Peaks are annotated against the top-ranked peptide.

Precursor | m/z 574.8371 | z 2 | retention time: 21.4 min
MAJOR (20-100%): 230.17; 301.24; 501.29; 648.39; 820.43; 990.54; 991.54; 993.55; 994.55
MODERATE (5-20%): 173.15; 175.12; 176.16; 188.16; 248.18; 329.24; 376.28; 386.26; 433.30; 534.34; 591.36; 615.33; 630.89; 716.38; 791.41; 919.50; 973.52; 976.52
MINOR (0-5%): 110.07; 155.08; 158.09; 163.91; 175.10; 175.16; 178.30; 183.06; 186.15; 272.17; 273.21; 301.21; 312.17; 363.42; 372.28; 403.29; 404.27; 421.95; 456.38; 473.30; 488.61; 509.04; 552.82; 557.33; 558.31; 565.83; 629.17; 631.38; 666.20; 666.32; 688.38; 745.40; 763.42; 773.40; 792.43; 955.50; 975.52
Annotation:
cleaved tag	230.17
a1+	301.24
b1+	329.24
y1+	376.28
b2+	386.26
y2+	433.30
a3+	473.30
b3+	501.29
y3+	534.34
b4+	558.31
parent-H2O++	565.83
y4+	591.36
b5+	615.33
y5+	648.39
a6+	688.38
b6+	716.38
y6-H2O+	745.40
y6+	763.42
b7+	773.40
y7+	820.43
Candidate: (+229.16)-VGDGGTGK(+229.16) [0.99]
Explained intensity: 54%; Backbone bonds with an ion: 7 of 7; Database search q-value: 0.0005; Termini: one end was not made by the enzyme

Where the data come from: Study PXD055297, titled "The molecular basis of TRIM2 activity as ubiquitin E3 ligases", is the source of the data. Species in the dataset: Homo sapiens and Mus musculus. Conditions of this sample: method: TMT isobaric labelling, high pH reversed-phase fractionation, nanoLC-MS/MS DDA; fraction: fraction 10. Proteins were subjected to digestion with trypsin. Fragmented by HCD.